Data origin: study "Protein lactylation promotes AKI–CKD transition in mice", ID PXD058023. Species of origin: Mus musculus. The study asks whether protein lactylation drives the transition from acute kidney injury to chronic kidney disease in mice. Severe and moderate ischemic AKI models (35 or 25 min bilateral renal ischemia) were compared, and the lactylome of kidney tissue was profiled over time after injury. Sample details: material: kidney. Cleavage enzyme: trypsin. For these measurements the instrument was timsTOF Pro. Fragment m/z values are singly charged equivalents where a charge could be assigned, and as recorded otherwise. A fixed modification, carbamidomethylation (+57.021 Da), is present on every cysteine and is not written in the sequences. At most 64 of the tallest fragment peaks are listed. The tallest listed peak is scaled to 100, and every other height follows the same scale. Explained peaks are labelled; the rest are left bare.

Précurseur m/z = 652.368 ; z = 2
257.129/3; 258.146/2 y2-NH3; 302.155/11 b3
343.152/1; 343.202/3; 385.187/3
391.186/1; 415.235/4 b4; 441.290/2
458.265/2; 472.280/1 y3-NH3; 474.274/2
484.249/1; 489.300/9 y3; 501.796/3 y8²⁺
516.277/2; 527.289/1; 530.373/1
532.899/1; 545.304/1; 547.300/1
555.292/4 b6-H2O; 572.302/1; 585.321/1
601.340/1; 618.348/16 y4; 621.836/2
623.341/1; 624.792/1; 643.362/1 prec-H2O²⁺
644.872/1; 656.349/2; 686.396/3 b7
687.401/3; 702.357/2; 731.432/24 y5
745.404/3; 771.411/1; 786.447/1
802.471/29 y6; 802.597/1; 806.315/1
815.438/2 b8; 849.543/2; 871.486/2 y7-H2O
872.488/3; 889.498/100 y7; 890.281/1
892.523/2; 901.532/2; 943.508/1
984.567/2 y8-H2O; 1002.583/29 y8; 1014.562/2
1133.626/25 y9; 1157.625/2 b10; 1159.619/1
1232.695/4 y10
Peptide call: AVMISAIEK[+86.0368]QK - strong
PTMs: hydroxyisobutyrylation on K9
Chemical formula: C57H102N14O18S
Monoisotopic mass: 1302.7217 Da
Matched intensity: 81%
Bond coverage: 9 of 10
Observed mass: 1302.721 Da
Order not shown by the fragments: K9-Q10